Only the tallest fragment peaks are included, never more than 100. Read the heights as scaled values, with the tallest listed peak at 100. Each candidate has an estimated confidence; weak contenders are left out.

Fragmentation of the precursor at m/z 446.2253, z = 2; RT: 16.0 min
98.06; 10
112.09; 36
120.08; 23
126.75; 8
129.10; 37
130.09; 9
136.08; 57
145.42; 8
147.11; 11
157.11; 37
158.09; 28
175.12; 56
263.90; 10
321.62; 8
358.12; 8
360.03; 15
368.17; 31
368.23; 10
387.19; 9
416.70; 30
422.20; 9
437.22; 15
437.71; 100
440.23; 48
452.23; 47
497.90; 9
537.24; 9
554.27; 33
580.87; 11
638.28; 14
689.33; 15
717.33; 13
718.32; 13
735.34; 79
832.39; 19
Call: RPADNYR (prob. 98%)
Molecular formula: C37H58N14O12; Monoisotopic mass: 890.4359 Da; Share of listed intensity explained: 72%; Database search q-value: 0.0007; Measured neutral mass: 890.436 Da
Annotation:
mz,ion
175.12,y1
452.23,y3
638.28,y5
735.34,y6
368.17,y6(2+)
440.23,b4
554.27,b5
717.33,b6
157.11,y1-18
158.09,y1-17
718.32,y6-17
537.24,b5-17
689.33,a6
437.22,parent-18(2+)
437.71,parent-17(2+)
112.09,immonium R-17
136.08,immonium Y

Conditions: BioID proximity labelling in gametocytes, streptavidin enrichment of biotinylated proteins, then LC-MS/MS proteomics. Sample conditions: organism: Plasmodium falciparum. Digestion enzyme: trypsin. Fragmentation method: HCD.